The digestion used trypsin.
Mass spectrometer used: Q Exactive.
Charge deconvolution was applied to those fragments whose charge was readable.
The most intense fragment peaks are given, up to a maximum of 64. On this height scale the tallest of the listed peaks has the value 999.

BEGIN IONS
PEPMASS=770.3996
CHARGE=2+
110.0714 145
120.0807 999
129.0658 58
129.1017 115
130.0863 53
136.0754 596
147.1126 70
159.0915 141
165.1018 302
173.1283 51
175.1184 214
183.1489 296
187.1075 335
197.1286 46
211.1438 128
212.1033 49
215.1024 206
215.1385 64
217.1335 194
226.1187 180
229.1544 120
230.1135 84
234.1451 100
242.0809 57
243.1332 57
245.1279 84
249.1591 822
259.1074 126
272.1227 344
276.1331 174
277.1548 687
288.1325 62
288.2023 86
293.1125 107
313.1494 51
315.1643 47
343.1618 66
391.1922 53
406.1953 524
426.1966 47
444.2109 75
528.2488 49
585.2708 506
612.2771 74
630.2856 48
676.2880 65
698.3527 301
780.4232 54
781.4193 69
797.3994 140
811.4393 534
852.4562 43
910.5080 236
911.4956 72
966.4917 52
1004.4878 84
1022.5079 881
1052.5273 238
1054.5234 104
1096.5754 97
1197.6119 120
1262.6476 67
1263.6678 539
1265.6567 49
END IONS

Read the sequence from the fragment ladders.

The precursor sits at m/z 770.3996 with charge 2+, so the neutral mass is 1538.785 Da.

Beginning at water plus a proton (19.018), read the y ions from the C-terminus:
y1 175.1184: +156.1006 = R
y3 391.1922: +216.0738 = a gap consistent with D + T, or E + S
y4 528.2488: +137.0566 = H
y5 585.2708: +57.0220 = G
y6 698.3527: +113.0819 = L/I
y7 811.4393: +113.0866 = L/I
y8 910.5080: +99.0687 = V
y9 1096.5754: +186.0674 = W
End of the y ladder to MH+: 443.22 = a gap, left open

The b series goes from the N-terminus, and its starting value is a proton (1.007):
b2 215.1024: +214.0951 = a gap consistent with D + V
b3 272.1227: +57.0203 = G
b4 343.1618: +71.0391 = A
b5 444.2109: +101.0491 = T
b6 630.2856: +186.0747 = W

From these steps alone: (214.0951 Da)GATWVLLGH(216.0738 Da)R. Any L could be I.

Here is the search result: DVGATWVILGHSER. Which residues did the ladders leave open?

214.0951 = DV (calculated 214.095)
216.0738 = SE (calculated 216.075)
Its calculated mass is 1538.784 Da, and the precursor gives 1538.785.

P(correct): 99%
Peak identities: 110.0714 (Imm-H); 159.0915 (Imm-W); 175.1184 (y_1); 187.1075 (a_2); 212.1033 (internal GAT-H2O); 215.1024 (b_2); 230.1135 (internal GAT); 272.1227 (b_3); 315.1643 (a_4); 343.1618 (b_4); 391.1922 (y_3); 426.1966 (b_5-H2O); 444.2109 (b_5); 528.2488 (y_4); 585.2708 (y_5); 612.2771 (b_6-H2O); 630.2856 (b_6); 698.3527 (y_6); 811.4393 (y_7); 910.5080 (y_8); 1096.5754 (y_9)